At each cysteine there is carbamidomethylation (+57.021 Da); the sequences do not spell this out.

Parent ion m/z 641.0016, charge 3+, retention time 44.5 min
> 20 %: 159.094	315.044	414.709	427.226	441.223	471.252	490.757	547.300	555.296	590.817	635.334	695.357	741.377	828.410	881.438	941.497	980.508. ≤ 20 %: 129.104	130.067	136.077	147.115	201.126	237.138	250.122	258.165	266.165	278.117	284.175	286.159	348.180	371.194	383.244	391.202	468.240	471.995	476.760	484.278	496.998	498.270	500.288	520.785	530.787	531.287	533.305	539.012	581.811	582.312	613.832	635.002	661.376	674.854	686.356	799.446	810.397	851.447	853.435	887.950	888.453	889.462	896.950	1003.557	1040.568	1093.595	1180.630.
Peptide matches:
#1 KSHDQVWVLSWGDVHK (99%)
Mods: none | Calculated monoisotopic mass: 1919.9642 Da | Precursor error: +9.7 ppm | Explained intensity: 79% | Backbone bonds with an ion: 12 of 15 | Protein: Follistatin-related protein 4 (FSTL4, Q6MZW2) | Taxon: Homo sapiens
Peak identities: 129.104 y(1)-H2O | 147.115 y(1) | 159.094 imm W | 201.126 internal LS | 237.138 internal VH | 258.165 internal VW-CO | 266.165 y(2)-H2O | 284.175 y(2) | 286.159 internal VW | 348.180 b(6)++ | 371.194 y(6)++ | 383.244 y(3) | 414.709 y(7)++ | 441.223 b(7)++ | 471.252 y(8)++ | 490.757 b(8)++ | 498.270 y(4) | 520.785 y(9)++ | 547.300 b(9)++ | 555.296 y(5) | 581.811 b(10)-H2O++ | 582.312 b(10)-H2O++ isotope | 590.817 b(10)++ | 613.832 y(10)++ | 635.002 precursor-H2O+++ | 635.334 precursor-NH3+++ | 674.854 b(11)-H2O++ | 695.357 b(6) | 741.377 y(6) | 810.397 y(7)-H2O | 828.410 y(7) | 853.435 y(14)++ | 881.438 b(7) | 887.950 b(15)++ | 888.453 b(15)++ isotope | 896.950 y(15)++ | 941.497 y(8) | 980.508 b(8) | 1040.568 y(9) | 1093.595 b(9) | 1180.630 b(10)

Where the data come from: The sample under study is from Homo sapiens. These are HCD spectra.